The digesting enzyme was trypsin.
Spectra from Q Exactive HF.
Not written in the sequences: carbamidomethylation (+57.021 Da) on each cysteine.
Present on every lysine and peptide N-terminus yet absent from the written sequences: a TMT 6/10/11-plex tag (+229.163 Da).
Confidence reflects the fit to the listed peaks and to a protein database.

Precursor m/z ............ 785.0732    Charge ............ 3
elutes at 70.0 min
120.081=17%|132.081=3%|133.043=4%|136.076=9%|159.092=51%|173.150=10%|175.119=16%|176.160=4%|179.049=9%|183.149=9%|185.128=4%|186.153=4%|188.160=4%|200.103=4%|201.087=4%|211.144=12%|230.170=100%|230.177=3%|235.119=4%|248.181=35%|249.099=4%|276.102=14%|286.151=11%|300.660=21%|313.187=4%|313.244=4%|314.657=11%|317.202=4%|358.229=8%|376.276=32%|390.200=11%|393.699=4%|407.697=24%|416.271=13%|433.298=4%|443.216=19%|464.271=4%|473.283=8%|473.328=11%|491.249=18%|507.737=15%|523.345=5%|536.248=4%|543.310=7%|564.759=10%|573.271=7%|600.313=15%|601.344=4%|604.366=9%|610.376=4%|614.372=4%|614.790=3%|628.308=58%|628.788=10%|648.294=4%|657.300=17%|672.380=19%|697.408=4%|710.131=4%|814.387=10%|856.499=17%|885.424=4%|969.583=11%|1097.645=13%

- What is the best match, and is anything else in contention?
  1) CTHWAEGGQGALALAQAVQR - 99%

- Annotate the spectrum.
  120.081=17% [?]|132.081=3% [?]|133.043=4% [immonium C(cam)]|136.076=9% [?]|159.092=51% [immonium W]|173.150=10% [?]|175.119=16% [y1]|176.160=4% [?]|179.049=9% [?]|183.149=9% [?]|185.128=4% [internal AL]|186.153=4% [?]|188.160=4% [?]|200.103=4% [internal AQ]|201.087=4% [internal AE]|211.144=12% [?]|230.170=100% [cleaved tag]|230.177=3% [?]|235.119=4% [?]|248.181=35% [?]|249.099=4% [?]|276.102=14% [?]|286.151=11% [y2-NH3]|300.660=21% [?]|313.187=4% [internal LAQ]|313.244=4% [?]|314.657=11% [b3²⁺]|317.202=4% [?]|358.229=8% [?]|376.276=32% [?]|390.200=11% [b1]|393.699=4% [?]|407.697=24% [b4²⁺]|416.271=13% [?]|433.298=4% [?]|443.216=19% [b5²⁺]|464.271=4% [?]|473.283=8% [y4]|473.328=11% [?]|491.249=18% [b2]|507.737=15% [b6²⁺]|523.345=5% [?]|536.248=4% [b7²⁺]|543.310=7% [?]|564.759=10% [b8²⁺]|573.271=7% [?]|600.313=15% [a3]|601.344=4% [y5]|604.366=9% [?]|610.376=4% [?]|614.372=4% [?]|614.790=3% [?]|628.308=58% [b3]|628.788=10% [b9²⁺]|648.294=4% [b10-H2O²⁺]|657.300=17% [b10²⁺]|672.380=19% [y6]|697.408=4% [?]|710.131=4% [?]|814.387=10% [b4]|856.499=17% [y8]|885.424=4% [b5]|969.583=11% [y9]|1097.645=13% [y11]

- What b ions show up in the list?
  b1, b2, b3, b4, b5, b6, b7, b8, b9 and b10.

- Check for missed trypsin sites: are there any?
  There are none.

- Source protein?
  C-1-tetrahydrofolate synthase, cytoplasmic (Mthfd1, Q922D8), residues 785 to 804.

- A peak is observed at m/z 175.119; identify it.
  m/z 175.119: y1, the last residue (R), charge 1+.